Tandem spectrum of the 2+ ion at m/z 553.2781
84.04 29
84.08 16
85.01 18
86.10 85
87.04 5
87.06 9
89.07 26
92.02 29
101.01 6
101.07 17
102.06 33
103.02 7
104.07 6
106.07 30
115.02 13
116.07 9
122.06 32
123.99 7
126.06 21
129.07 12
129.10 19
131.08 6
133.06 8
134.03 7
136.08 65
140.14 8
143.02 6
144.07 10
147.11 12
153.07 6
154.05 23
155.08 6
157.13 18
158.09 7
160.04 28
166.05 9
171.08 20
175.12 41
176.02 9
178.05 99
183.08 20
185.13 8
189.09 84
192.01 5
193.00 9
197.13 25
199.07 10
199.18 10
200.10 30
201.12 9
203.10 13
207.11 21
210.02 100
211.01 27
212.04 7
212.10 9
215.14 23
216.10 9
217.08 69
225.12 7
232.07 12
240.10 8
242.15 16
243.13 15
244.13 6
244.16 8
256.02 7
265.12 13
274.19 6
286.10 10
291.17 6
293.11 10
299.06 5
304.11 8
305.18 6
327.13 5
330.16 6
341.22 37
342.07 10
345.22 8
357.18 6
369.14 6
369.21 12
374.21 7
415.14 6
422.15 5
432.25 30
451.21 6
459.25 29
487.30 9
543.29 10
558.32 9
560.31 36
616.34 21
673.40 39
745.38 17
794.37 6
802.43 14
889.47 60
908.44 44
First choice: SESELQSAVR (very strong)
Calculated monoisotopic mass: 1104.5411 Da
Explained intensity: 32%
Cleavages seen: 8 of 9
Observed mass: 1104.542 Da
Peptide ends: one end was not made by the enzyme
Stretches of unproven order: S1-E2
Peak identities: imm. E-18 at 84.04, imm. L/I at 86.10, imm. Q at 101.07, imm. E at 102.06, y1-17 at 158.09, y1 at 175.12, a2 at 189.09, b2-18 at 199.07, b2 at 217.08, y2 at 274.19, b3-18 at 286.10, b3 at 304.11, int. SEL at 330.16, y3 at 345.22, b4-18 at 415.14, y4 at 432.25, y5-17 at 543.29, y5 at 560.31, y6 at 673.40, y7 at 802.43, y8 at 889.47

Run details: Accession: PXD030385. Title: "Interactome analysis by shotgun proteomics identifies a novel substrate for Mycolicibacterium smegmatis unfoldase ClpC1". Derived from Mycolicibacterium smegmatis MC2 155. Conditions of this sample: strain: MC2155; treatment: anti-FLAG co-immunoprecipitation. The digesting enzyme was trypsin. The mass spectrometer used for acquisition was Q Exactive.